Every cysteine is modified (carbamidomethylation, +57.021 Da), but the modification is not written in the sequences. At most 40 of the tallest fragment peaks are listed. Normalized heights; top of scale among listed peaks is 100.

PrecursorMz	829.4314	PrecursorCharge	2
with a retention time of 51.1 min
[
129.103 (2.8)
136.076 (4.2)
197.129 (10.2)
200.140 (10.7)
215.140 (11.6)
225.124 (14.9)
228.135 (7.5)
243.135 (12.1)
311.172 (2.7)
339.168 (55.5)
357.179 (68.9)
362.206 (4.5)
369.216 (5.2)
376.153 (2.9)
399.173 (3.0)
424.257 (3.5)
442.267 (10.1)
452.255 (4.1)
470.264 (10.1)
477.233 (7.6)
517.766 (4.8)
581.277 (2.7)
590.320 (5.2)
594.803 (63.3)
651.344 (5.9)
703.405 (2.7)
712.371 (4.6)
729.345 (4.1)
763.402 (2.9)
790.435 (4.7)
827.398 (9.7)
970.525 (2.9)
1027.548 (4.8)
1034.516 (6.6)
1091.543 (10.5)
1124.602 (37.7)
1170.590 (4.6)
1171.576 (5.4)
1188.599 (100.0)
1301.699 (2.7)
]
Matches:
* EINLPGPM[Oxidation]SLIDNTK | 0.99
PTMs: oxidation on M8
Mass error: +5.4 ppm
Bonds covered: 10 of 14
Residues the ladder does not order: E1-I2, P7-M8, N13-K15
Peak labels:
- 129.10: y1-H2O
- 200.14: internal-IN-CO
- 215.14: a2
- 225.12: b2-H2O
- 228.14: internal-IN
- 243.14: b2
- 339.17: b3-H2O
- 357.18: b3
- 362.21: y3
- 399.17: internal-PGPM[Oxidation]
- 442.27: a4
- 452.26: b4-H2O
- 470.26: b4
- 477.23: y4
- 517.77: y9(2+)
- 590.32: y5
- 594.80: y11(2+)
- 651.34: y12(2+)
- 703.41: y6
- 790.44: y7
- 970.53: y9-CH4SO
- 1027.55: y10-CH4SO
- 1034.52: y9
- 1091.54: y10
- 1124.60: y11-CH4SO
- 1170.59: y11-H2O
- 1171.58: y11-NH3
- 1188.60: y11

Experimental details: Sample from Homo sapiens. How were the ions fragmented? By HCD.